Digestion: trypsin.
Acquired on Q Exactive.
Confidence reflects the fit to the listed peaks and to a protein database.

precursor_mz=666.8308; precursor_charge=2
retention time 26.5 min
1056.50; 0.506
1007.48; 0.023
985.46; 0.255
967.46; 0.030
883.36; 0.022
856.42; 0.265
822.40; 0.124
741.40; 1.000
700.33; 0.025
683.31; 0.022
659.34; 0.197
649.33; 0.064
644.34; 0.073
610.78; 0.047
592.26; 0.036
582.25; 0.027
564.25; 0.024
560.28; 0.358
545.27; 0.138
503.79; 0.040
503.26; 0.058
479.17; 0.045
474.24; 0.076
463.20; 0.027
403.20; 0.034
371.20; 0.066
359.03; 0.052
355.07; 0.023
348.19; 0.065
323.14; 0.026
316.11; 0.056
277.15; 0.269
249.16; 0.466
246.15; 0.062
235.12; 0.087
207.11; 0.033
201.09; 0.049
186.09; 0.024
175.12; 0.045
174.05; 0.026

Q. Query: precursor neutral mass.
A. With 1.00728 as the proton mass, (m/z − 1.00728) × 2 = 1331.647 Da.

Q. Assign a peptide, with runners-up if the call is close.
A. LYAEDPVAANNR (0.99)

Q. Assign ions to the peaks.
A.
m/z 741.40: y7
m/z 1056.50: y10
m/z 249.16: a2
m/z 277.15: b2
m/z 856.42: y8
m/z 985.46: y9
m/z 545.27: y5
m/z 474.24: y4
m/z 644.34: y6
m/z 371.20: y7^2
m/z 348.19: b3
m/z 316.11: int(AED)
m/z 201.09: int(AE)
m/z 479.17: int(YAED)
m/z 175.12: y1
m/z 592.26: b5
m/z 403.20: y3
m/z 967.46: y9-18
m/z 186.09: int(AN)